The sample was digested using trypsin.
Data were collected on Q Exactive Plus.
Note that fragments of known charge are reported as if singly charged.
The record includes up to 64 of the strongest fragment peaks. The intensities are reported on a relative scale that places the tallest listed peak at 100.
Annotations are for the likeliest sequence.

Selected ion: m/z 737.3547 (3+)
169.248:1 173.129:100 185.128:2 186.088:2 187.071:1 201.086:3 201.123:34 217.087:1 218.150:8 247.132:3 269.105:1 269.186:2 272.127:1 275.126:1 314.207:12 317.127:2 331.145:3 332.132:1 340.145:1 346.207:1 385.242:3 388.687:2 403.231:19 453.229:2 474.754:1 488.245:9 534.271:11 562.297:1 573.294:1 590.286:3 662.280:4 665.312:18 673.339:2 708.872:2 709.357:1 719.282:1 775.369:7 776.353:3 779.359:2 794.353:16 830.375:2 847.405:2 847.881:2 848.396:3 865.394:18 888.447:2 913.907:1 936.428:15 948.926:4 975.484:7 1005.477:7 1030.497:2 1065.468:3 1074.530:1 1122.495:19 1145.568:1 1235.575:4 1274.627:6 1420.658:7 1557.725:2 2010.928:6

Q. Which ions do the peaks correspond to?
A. 218.150: y2; 346.207: y3; 403.231: y4; 534.271: y5; 665.312: y6; 794.353: y7; 865.394: y8; 936.428: y9; 1065.468: y10; 1122.495: y11; 1235.575: y12; 1420.658: y14; 1557.725: y15; 779.359: y15^2; 847.881: y16^2; 948.926: y18^2; 1005.477: y19^2; 201.123: b2; 314.207: b3; 385.242: b4; 975.484: b9; 488.245: b9^2; 573.294: b11^2; 1274.627: b12; 673.339: b13^2; 776.353: y7-18; 830.375: b16-17^2; 173.129: a2; 185.128: internal IA; 186.088: internal GQ; 187.071: internal GE; 201.086: internal EA; 247.132: internal HH-28; 269.105: internal MH; 275.126: internal HH; 317.127: internal MGQ; 340.145: internal AMH; 453.229: internal IAMH

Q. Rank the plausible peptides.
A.
- SIIAMHHGQLGEAAEMMGQAK (99%)

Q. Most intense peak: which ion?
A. m/z 173.129 is labelled a2, which refers to the first 2 residues (SI), charge 1+, minus CO.

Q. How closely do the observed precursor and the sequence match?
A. Theoretical m/z = 737.3553, thus error = -0.9 ppm.